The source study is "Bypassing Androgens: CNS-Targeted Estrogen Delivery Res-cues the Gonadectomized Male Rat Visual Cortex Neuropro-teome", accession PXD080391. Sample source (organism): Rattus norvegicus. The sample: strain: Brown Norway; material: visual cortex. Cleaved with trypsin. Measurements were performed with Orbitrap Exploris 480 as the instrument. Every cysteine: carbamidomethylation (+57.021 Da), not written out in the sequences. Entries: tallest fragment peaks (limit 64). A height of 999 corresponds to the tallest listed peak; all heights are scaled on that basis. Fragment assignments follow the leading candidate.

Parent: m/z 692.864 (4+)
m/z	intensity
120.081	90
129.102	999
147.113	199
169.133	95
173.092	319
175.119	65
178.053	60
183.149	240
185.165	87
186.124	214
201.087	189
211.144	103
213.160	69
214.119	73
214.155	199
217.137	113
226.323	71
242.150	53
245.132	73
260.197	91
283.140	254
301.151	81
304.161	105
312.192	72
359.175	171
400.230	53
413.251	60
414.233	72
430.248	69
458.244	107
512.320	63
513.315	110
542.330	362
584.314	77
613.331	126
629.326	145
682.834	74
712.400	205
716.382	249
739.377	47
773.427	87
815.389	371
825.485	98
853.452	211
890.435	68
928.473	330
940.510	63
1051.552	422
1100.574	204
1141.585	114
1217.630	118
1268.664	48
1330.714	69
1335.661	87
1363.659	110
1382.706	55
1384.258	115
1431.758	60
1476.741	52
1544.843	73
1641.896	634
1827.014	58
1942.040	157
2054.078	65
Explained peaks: 175.119 = y(1) +R; 400.230 = y(3) +PQ; 513.315 = y(4) +L; 853.452 = y(7) +PQD; 1051.552 = y(9) +PT; 242.150 = b(2) +QL; 739.377 = y(6)-NH3; 214.155 = a(2)
Assignment: QLPSAGADKNLVTGDHIPTPQDLPQR
Assignment confidence: 60%
Alternatives: other (40%)